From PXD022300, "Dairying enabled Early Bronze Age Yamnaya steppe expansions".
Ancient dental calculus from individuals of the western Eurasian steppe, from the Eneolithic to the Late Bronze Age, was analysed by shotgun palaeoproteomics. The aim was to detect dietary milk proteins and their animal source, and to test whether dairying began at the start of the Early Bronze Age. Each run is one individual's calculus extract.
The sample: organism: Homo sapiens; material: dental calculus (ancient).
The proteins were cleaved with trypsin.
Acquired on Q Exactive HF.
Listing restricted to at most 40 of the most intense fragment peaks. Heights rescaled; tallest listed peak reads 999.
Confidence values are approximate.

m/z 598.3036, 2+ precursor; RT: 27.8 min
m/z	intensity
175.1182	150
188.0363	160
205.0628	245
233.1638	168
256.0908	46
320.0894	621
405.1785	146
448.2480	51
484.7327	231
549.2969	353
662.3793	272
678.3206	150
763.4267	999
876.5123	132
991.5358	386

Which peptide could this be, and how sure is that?
GM[Oxidation]DITITTTAR
Posterior probability: 0.99

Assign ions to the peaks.
175.1182 y_1 | 448.2480 y_4 | 549.2969 y_5 | 662.3793 y_6 | 763.4267 y_7 | 876.5123 y_8 | 991.5358 y_9 | 205.0628 b_2 | 320.0894 b_3 | 256.0908 b_3-CH4SO

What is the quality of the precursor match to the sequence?
The calculated m/z comes out at 598.3030, for an error of +1.0 ppm.

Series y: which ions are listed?
y1, y4, y5, y6, y7, y8 and y9.

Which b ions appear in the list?
b2 and b3.

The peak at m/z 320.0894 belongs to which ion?
For m/z 320.0894, the assignment is b_3: the first 3 residues (GMD), charge 1+.